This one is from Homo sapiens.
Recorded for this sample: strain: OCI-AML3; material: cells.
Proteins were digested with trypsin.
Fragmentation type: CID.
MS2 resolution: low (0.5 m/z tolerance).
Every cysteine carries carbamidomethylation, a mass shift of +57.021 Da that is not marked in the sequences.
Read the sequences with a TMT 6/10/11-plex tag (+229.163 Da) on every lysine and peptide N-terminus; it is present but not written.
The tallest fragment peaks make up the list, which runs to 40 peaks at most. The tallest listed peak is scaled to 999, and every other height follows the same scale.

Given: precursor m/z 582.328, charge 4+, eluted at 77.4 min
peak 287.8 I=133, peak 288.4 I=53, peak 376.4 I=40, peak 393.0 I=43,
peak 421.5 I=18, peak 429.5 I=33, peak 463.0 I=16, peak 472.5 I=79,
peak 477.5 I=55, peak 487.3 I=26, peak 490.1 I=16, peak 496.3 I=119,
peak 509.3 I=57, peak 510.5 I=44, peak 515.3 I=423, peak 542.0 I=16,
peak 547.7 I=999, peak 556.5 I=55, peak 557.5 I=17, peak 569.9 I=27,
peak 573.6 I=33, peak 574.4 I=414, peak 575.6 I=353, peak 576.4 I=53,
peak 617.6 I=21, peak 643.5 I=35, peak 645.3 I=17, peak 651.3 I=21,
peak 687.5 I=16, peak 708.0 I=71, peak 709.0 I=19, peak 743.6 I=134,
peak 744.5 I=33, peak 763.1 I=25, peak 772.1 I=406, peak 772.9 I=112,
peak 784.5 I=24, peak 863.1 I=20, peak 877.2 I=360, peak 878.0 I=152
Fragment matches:
* 287.8 = y3^2
* 376.4 = y1
* 393.0 = y5^2
* 477.5 = y2
* 496.3 = b9^3
* 515.3 = b10^3
* 547.7 = b11^3
* 556.5 = y3-H2O
* 557.5 = y3-H2O iso1
* 574.4 = y3
* 643.5 = b7^2
* 708.0 = b8^2
* 743.6 = b9^2
* 772.1 = b10^2
* 784.5 = y5
* 877.2 = b12^2
Sequence: SKTEDHEEAGPLPTK
Conf.: very high
PTMs: only the fixed ones
Theoretical neutral mass: 2325.2785 Da
Explained intensity: 73%
Bonds covered: 8 of 14
Source protein: Transmembrane protein 59 (TMEM59, Q9BXS4)
Location: 301-315
Protein's organism: Homo sapiens
Residues whose order the peaks leave open: S1-E7